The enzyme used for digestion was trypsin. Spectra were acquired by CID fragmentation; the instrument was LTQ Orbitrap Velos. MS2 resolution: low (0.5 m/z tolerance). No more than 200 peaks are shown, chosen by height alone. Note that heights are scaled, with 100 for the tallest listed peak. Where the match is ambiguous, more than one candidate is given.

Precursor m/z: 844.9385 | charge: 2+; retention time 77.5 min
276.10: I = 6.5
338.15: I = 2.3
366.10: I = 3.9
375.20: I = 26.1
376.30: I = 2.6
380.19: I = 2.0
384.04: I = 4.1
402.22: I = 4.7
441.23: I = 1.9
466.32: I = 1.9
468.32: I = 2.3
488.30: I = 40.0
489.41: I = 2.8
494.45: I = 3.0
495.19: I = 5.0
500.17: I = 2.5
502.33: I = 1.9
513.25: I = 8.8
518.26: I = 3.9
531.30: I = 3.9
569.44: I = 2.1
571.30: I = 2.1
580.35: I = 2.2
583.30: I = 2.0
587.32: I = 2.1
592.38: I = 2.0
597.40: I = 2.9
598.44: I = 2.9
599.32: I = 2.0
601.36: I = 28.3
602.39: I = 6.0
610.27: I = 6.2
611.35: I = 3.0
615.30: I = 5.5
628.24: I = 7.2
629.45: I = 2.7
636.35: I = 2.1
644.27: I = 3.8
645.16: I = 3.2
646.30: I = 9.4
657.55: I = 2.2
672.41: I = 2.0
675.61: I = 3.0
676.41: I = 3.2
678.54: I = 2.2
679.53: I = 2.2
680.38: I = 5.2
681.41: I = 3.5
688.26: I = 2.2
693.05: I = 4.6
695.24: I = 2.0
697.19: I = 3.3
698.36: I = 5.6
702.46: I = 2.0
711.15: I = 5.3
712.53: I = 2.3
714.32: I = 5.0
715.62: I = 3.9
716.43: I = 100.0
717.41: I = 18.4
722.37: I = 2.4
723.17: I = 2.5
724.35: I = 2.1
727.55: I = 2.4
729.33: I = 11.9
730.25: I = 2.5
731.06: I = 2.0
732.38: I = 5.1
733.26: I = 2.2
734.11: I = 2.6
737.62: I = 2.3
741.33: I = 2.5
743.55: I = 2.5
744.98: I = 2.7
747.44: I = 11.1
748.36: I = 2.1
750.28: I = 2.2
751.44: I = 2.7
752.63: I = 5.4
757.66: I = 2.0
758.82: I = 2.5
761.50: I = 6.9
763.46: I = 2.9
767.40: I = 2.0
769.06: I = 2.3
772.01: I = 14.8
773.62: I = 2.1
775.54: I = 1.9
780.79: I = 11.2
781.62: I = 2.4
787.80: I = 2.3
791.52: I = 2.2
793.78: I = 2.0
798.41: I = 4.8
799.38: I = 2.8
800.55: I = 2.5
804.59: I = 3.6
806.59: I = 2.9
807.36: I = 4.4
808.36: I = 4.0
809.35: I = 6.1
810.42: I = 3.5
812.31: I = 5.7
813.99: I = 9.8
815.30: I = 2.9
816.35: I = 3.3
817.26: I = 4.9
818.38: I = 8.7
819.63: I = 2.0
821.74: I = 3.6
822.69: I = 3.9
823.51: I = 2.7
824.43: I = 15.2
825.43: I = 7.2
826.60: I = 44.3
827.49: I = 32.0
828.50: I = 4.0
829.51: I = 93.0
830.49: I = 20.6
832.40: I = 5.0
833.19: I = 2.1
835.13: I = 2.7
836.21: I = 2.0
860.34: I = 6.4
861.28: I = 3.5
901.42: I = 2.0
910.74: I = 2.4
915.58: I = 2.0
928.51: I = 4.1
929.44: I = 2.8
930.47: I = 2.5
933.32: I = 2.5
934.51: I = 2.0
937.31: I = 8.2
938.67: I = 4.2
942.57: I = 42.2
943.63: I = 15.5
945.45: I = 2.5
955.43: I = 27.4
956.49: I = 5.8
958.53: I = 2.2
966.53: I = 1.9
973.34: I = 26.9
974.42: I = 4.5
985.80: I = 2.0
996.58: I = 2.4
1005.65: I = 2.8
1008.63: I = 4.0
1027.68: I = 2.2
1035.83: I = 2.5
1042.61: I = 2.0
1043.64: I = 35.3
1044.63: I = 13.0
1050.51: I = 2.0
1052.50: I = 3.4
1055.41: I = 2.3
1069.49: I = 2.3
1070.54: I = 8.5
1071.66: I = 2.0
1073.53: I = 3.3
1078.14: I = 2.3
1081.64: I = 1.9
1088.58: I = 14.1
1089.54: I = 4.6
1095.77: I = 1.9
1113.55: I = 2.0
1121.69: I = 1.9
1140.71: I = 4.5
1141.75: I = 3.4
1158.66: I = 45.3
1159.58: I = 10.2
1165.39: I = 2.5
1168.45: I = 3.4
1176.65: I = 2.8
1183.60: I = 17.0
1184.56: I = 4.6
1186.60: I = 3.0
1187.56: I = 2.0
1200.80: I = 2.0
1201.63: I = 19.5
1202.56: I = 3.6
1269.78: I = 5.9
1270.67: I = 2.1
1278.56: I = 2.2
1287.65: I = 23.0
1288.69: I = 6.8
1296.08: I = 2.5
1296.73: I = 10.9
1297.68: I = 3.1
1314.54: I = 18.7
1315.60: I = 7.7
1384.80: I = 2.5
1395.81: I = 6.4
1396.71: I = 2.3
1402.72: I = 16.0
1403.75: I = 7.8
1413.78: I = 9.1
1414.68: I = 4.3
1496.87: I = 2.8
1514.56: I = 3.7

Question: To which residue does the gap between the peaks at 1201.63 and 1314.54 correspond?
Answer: The gap is 112.91, which matches leucine or isoleucine (L/I), residue mass 113.08.

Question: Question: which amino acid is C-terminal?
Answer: Arginine, i.e. R.

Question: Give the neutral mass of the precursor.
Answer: It comes to 1687.862 Da, via (m/z − 1.00728) × 2.

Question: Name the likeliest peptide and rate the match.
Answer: GAGTDEDTLIDIIVTR
Confidence in the match: secure

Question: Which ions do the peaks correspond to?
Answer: 276.10 y2+, 375.20 y3+, 488.30 y4+, 601.36 y5+, 716.43 y6+, 829.51 y7+, 942.57 y8+, 1043.64 y9+, 1158.66 y10+, 1287.65 y11+, 1402.72 y12+, 780.79 y14++, 402.22 b5+, 646.30 b7+, 860.34 b9+, 973.34 b10+, 1088.58 b11+, 1201.63 b12+, 1314.54 b13+, 1413.78 b14+, 698.36 y6-H2O+, 772.01 y14-H2O++, 513.25 b6-H2O+, 628.24 b7-H2O+, 729.33 b8-H2O+, 955.43 b10-H2O+, 1070.54 b11-H2O+, 1183.60 b12-H2O+, 1296.73 b13-H2O+, 376.30 y3+ isotope, 489.41 y4+ isotope, 602.39 y5+ isotope, 717.41 y6+ isotope, 730.25 b8-H2O+ isotope, 830.49 y7+ isotope, 861.28 b9+ isotope, 943.63 y8+ isotope, 956.49 b10-H2O+ isotope, 974.42 b10+ isotope, 1044.63 y9+ isotope, 1071.66 b11-H2O+ isotope, 1089.54 b11+ isotope, 1159.58 y10+ isotope, 1184.56 b12-H2O+ isotope, 1202.56 b12+ isotope, 1288.69 y11+ isotope, 1297.68 b13-H2O+ isotope, 1315.60 b13+ isotope, 1403.75 y12+ isotope, 1414.68 b14+ isotope

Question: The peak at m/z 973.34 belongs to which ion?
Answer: What appears at m/z 973.34 is b10+, namely the first 10 residues (GAGTDEDTLI), charge 1+.

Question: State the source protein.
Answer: Annexin (ANXA13, A0A8D1KGY7), residues 301 to 316.